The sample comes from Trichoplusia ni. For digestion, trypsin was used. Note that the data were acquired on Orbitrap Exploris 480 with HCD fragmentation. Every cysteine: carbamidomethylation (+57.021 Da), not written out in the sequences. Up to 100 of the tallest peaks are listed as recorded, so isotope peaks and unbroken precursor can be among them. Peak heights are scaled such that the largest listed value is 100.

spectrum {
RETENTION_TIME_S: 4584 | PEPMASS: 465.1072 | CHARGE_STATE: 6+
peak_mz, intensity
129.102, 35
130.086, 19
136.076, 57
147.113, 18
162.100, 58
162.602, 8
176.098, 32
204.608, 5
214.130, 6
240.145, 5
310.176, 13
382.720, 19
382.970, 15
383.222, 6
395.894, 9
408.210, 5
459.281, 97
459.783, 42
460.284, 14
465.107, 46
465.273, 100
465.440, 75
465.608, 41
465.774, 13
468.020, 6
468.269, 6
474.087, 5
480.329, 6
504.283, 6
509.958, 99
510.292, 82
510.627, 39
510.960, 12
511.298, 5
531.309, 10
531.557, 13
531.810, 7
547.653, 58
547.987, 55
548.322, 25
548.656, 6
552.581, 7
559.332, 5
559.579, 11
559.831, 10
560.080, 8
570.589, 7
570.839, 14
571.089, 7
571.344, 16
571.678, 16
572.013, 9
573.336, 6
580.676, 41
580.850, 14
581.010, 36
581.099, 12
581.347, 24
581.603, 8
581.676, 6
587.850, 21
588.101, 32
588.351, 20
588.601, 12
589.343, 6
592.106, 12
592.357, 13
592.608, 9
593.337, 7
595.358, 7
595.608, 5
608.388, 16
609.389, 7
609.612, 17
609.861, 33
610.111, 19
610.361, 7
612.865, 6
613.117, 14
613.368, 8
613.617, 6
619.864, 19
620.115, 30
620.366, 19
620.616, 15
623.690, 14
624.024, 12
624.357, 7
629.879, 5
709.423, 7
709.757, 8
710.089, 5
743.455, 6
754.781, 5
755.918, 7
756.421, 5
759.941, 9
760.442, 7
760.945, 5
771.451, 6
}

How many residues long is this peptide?
Number of residues: 24.

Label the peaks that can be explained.
precursor^6 isotope = 465.273 | b14+++ = 509.958 | y7++ = 459.281 | b14+++ isotope = 510.292 | precursor^6 2nd isotope = 465.440 | b15+++ = 547.653 | Imm-Y = 136.076 | b15+++ isotope = 547.987 | precursor^6 = 465.107 | y7++ isotope = 459.783 | precursor^6 3rd isotope = 465.608 | b16+++ = 580.676 | b14+++ 2nd isotope = 510.627 | b16+++ isotope = 581.010 | y1-H2O = 129.102 | b3++ = 176.098 | b15+++ 2nd isotope = 548.322 | b16+++ 2nd isotope = 581.347 | y1-NH3 = 130.086 | b6 = 620.366 | y1 = 147.113 | internal PRLLQ = 608.388 | b17+++ = 623.690 | y7++ 2nd isotope = 460.284 | y2 = 310.176 | b17+++ isotope = 624.024 | b14+++ 3rd isotope = 510.960 | internal PRLLQ isotope = 609.389 | b17+++ 2nd isotope = 624.357 | b14-NH3++ = 755.918 | b11-NH3++ = 593.337 | b15+++ 3rd isotope = 548.656 | y9++ = 573.336 | b2 = 214.130 | internal PRLLQY = 771.451 | internal PRLL = 480.329 | y10++ = 629.879 | b14-NH3++ isotope = 756.421 | b4 = 408.210 | b4++ = 204.608

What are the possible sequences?
RGHGVLRVNGRPLDLVEPRLLQYK
How sure: high

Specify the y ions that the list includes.
y1, y2, y7, y9 and y10.